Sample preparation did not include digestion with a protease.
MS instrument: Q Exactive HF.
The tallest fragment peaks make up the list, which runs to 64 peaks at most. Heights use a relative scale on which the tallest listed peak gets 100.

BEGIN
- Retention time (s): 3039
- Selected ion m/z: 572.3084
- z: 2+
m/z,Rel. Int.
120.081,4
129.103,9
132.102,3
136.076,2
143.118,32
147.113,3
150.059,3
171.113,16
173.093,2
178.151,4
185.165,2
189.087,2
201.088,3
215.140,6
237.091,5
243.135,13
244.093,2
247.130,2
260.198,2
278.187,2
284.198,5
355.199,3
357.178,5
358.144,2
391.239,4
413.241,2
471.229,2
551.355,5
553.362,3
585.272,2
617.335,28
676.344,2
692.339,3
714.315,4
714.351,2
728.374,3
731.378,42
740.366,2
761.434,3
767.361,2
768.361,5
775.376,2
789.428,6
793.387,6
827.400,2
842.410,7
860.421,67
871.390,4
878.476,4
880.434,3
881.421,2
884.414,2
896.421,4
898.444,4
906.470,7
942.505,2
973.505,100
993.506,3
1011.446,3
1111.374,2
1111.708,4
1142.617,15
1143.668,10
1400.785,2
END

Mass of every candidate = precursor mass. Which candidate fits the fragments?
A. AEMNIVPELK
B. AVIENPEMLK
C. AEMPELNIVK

The answer is B.

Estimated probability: 99%
Ions assigned: y1 +K 147.113; y2 +L 260.198; y3 +M 391.239; y5 +PE 617.335; y6 +N 731.378; y7 +E 860.421; y8 +I 973.505; b2 +AV 171.113; b3 +I 284.198; b4 +E 413.241; b8 884.414; y1-H2O 129.103; y6-NH3 714.351; y7-H2O 842.410; a2 143.118; int(IE-CO) 215.140; int(IE) 243.135; int(EN) 244.093; int(IEN) 357.178; int(PEM) 358.144; int(PEML) 471.229